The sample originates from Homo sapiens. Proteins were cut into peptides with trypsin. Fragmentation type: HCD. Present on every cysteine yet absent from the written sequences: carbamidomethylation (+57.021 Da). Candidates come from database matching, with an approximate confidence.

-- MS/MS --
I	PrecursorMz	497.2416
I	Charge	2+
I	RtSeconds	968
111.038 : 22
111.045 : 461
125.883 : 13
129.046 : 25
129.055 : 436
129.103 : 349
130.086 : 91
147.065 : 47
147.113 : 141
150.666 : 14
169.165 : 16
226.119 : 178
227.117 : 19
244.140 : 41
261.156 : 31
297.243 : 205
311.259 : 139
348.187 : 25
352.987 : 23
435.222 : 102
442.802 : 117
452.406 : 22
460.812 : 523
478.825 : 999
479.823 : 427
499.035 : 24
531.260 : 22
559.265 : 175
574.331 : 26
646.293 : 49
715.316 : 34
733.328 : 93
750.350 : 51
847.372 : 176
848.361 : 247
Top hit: SRWESSNK (99%)
PTMs: none; Theoretical neutral mass: 992.4676 Da; Intensity explained: 26%; Bond coverage: 5 of 7; Protein: Alpha-taxilin (TXLNA, P40222); Position in protein: 434-441; Protein's organism: Homo sapiens; Order taken from the database: S1-R2, W3-E4
Fragment matches: y1-18 at 129.10, y1-17 at 130.09, y1 at 147.11, b2-17 at 227.12, b2 at 244.14, y2 at 261.16, y3 at 348.19, y4 at 435.22, b4 at 559.27, b5 at 646.29, b6-18 at 715.32, b6 at 733.33, y6 at 750.35, b7 at 847.37